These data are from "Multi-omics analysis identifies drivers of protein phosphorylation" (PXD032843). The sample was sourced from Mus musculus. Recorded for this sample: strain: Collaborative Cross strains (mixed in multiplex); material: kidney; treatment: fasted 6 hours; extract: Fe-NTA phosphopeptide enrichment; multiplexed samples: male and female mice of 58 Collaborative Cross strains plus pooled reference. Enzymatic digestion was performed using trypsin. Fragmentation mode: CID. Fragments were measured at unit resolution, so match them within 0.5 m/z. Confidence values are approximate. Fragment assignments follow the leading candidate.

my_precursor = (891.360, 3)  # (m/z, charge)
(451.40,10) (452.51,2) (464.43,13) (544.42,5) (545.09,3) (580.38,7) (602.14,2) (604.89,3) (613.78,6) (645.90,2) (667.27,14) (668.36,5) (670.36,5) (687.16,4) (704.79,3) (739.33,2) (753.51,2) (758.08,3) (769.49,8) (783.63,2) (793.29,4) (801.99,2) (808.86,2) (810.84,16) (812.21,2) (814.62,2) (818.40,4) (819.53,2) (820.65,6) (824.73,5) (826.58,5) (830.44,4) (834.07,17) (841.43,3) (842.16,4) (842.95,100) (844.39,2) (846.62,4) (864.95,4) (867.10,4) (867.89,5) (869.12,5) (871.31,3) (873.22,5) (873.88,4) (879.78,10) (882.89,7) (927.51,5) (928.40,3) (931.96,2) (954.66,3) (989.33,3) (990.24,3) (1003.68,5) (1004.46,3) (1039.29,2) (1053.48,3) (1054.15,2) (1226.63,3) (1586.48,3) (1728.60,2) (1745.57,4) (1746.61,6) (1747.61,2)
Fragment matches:
451.40: y1
580.38: y2
667.27: y3
830.44: y4
927.51: y5
464.43: y5 2+
1039.29: b6
793.29: b11 2+
1745.57: b12
739.33: b4-H2O
452.51: y1 iso1
668.36: y3 iso1
928.40: y5 iso1
Candidates:
1) (+304.21)-GS(+79.97)LDS(+79.97)DNDDSDC(+57.02)PYSEK(+304.21)	55%
2) (+304.21)-GS(+79.97)LDSDNDDS(+79.97)DC(+57.02)PYSEK(+304.21)	25%
3) (+304.21)-GSLDS(+79.97)DNDDS(+79.97)DC(+57.02)PYSEK(+304.21)	20%
The fragments leave the site open.
Protein: Electrogenic sodium bicarbonate cotransporter 1 (Slc4a4, O88343)
Residues: 1025-1041
Species: Mus musculus
Precursor neutral mass: 2671.058 Da